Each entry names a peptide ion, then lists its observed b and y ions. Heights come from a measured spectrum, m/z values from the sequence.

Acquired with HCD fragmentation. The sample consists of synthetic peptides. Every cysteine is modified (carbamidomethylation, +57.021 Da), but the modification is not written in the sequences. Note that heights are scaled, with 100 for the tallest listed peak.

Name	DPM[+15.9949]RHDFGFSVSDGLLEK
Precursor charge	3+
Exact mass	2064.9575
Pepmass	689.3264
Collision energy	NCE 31
mz	Int.	Ion
147.113	62	y1
213.087	29	b2
276.155	29	y2
327.145	33	b5++
384.658	55	b6++
389.239	12	y3
458.193	24	b7++
486.703	52	b8++
559.345	43	y5
560.237	43	b9++
603.753	26	b10++
653.282	12	b5
674.372	12	y6
761.404	100	y7
782.828	38	b14++
860.472	48	y8
927.446	12	y16++
947.504	71	y9
1094.573	26	y10
1151.594	21	y11

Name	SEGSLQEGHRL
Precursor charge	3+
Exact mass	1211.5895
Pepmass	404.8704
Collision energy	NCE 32
mz	Int.	Ion
213.135	5	y3++
217.082	31	b2
241.645	3	y4++
274.103	8	b3
288.203	18	y2
370.196	11	y6++
425.262	14	y3
426.738	8	y7++
470.254	6	y8++
482.283	79	y4
498.765	13	y9++
611.326	100	y5
739.385	81	y6
852.469	12	y7

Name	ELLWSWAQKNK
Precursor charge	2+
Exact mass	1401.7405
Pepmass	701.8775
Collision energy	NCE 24
mz	Int.	Ion
147.113	9	y1
243.134	61	b2
261.156	23	y2
356.218	45	b3
389.251	11	y3
517.309	13	y4
524.272	50	y8++
542.297	17	b4
571.803	3	b9++
580.814	83	y9++
588.346	24	y5
629.329	11	b5
637.356	24	y10++
774.426	31	y6
815.409	3	b6
861.458	100	y7
1014.504	4	b8
1047.537	77	y8
1142.599	7	b9
1160.621	19	y9
1256.642	9	b10

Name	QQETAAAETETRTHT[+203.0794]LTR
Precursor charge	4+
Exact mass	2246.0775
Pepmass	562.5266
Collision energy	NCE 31
mz	Int.	Ion
175.119	28	y1
257.124	11	b2
594.820	35	y8++
659.341	12	y9++
664.327	25	y16+++
693.378	56	y4
700.326	11	b7
709.865	88	y10++
774.387	53	y11++
809.905	51	y12++
830.437	100	y5
845.424	37	y13++
880.942	12	y14++

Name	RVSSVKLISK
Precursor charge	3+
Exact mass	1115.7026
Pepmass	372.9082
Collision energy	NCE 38
mz	Int.	Ion
147.113	35	y1
234.145	100	y2
256.177	11	b2
343.209	16	b3
347.229	27	y3
385.748	20	b7++
430.241	87	b4
460.313	18	y4
529.309	39	b5
588.408	5	y5
657.404	28	b6
770.488	4	b7

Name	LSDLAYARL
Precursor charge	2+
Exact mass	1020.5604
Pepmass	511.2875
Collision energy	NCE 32
mz	Int.	Ion
201.123	50	b2
288.203	2	y2
316.150	24	b3
359.240	6	y3
429.234	3	b4
500.271	1	b5
522.303	31	y4
593.341	51	y5
663.335	1	b6
706.425	30	y6
821.452	44	y7
890.473	7	b8
908.484	100	y8

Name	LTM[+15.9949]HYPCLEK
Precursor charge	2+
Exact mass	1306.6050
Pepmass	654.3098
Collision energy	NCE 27
mz	Int.	Ion
147.113	25	y1
215.139	9	b2
276.155	19	y2
362.174	4	b3
389.239	10	y3
460.194	6	b7++
473.726	23	y7++
499.233	11	b4
516.736	3	b8++
547.244	64	y8++
549.270	4	y4
581.257	3	b9++
597.768	43	y9++
646.323	100	y5
662.297	40	b5
809.386	54	y6
919.380	9	b7
946.445	48	y7
1032.464	9	b8
1093.480	11	y8
1161.507	12	b9

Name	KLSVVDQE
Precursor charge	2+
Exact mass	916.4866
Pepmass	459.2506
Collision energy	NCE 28
mz	Int.	Ion
148.060	74	y1
242.186	18	b2
264.181	5	b5++
276.119	18	y2
321.695	5	b6++
329.218	16	b3
391.146	15	y3
428.287	76	b4
490.214	5	y4
527.355	89	b5
642.382	100	b6
770.441	41	b7

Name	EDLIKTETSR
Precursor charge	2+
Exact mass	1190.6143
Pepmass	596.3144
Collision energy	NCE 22
mz	Int.	Ion
175.119	6	y1
245.077	17	b2
358.161	66	b3
361.196	8	y6++
363.199	14	y3
417.738	8	y7++
471.245	35	b4
474.280	85	y8++
492.241	17	y4
531.793	37	y9++
593.289	85	y5
700.388	5	b6
721.384	100	y6
829.430	8	b7
834.468	32	y7
947.552	4	y8

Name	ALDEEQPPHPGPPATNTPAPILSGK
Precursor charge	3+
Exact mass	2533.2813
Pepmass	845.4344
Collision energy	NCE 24
mz	Int.	Ion
185.128	10	b2
291.166	2	y3
300.155	8	b3
391.742	2	y8++
404.250	2	y4
429.198	7	b4
558.241	11	b5
614.387	4	y6
682.383	3	y14++
686.299	20	b6
759.420	8	y16++
782.477	15	y8
827.949	6	y17++
876.476	4	y18++
876.913	2	b17++
883.525	2	y9
925.002	100	y19++
989.031	9	y20++
997.568	2	y10
1017.464	2	b9
1053.553	8	y21++
1098.615	1	y11
1118.074	5	y22++
1175.587	17	y23++
1517.832	1	y16

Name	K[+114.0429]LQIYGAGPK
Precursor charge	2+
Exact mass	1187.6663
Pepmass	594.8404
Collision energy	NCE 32
mz	Int.	Ion
147.113	1	y1
244.166	9	y2
301.187	18	y3
356.229	18	b2
372.224	6	y4
429.246	22	y5
484.288	15	b3
592.309	45	y6
597.372	6	b4
705.393	44	y7
760.435	2	b5
833.452	100	y8
888.494	2	b7
945.515	2	b8
946.536	38	y9

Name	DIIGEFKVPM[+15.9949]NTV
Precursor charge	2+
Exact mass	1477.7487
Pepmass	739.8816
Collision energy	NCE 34
mz	Int.	Ion
118.086	1	y1
219.134	12	y2
229.118	87	b2
333.177	3	y3
342.202	15	b3
399.224	10	b4
480.212	3	y4
500.279	6	b9++
528.266	12	b5
577.265	100	y5
676.333	9	y6
803.430	3	b7
804.428	9	y7
902.498	24	b8
951.497	9	y8
1080.539	3	y9
1137.561	15	y10
1146.586	3	b10
1250.645	3	y11